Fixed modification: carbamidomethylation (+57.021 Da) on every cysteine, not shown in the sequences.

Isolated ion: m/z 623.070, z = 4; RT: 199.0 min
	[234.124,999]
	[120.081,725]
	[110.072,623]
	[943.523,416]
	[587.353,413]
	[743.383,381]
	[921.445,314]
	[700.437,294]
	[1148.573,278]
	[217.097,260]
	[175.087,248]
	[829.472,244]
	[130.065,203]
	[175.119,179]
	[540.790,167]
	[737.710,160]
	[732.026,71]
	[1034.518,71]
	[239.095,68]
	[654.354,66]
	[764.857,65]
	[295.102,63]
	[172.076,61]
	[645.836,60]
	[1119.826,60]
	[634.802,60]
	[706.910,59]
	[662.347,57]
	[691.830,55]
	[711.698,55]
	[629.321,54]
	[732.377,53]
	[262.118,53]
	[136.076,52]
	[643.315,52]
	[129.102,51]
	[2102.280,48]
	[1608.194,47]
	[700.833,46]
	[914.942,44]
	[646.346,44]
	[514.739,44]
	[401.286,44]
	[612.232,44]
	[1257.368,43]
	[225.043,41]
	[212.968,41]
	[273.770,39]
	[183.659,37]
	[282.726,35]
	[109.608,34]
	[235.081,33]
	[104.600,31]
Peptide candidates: {"NFPFERLYDLNHNEIGELIR": 0.90}
PTMs: none
Theoretical neutral mass: 2488.2499 Da
From protein: U5 small nuclear ribonucleoprotein 200 kDa helicase (SNRNP200, O75643)
Position in protein: 1147-1166
Taxon: Homo sapiens
Labelled peaks: {"y1": 175.119, "y3": 401.286, "y5": 587.353, "y6": 700.437, "y7": 829.472, "y8": 943.523, "y9²⁺": 540.790, "y11²⁺": 654.354, "y18³⁺": 743.383, "b2": 262.118, "y11-NH3²⁺": 645.836, "b12-H2O²⁺": 764.857, "a2": 234.124, "Imm-H": 110.072, "Imm-F": 120.081, "Imm-Y": 136.076}

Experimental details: The sample was prepared from Homo sapiens. Enzyme: trypsin. Frag. method: HCD.